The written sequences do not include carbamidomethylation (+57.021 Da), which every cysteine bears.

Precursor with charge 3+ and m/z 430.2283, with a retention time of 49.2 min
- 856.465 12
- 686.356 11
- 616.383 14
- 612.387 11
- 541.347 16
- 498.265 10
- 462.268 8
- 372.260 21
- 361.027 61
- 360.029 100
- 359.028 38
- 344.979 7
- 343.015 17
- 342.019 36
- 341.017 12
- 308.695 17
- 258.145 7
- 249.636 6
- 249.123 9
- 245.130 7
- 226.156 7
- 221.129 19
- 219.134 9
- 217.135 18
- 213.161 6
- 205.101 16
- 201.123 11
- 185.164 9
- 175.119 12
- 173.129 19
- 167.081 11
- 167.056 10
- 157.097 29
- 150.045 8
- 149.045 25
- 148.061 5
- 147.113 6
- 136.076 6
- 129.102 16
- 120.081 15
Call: TMSLGLSHSLSR
Conf.: 0.90
Molecular formula: C53H93N17O18S | Mass error: +2.0 ppm | Matched intensity: 9% | Bond coverage: 4 of 11 | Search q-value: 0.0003 | Residues whose order the peaks leave open: T1-L4, G5-L6, S7-H8, S9-S11
Assigned peaks: y1 +R at 175.119; y4 +SLS at 462.268; y6 +SH at 686.356; y8 +GL at 856.465; a2 at 205.101

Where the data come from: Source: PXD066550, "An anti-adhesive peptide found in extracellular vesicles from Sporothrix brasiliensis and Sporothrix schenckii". Sample: Sporothrix sp. The proteins had been digested by trypsin. Run on Orbitrap Exploris 480, fragmented with HCD.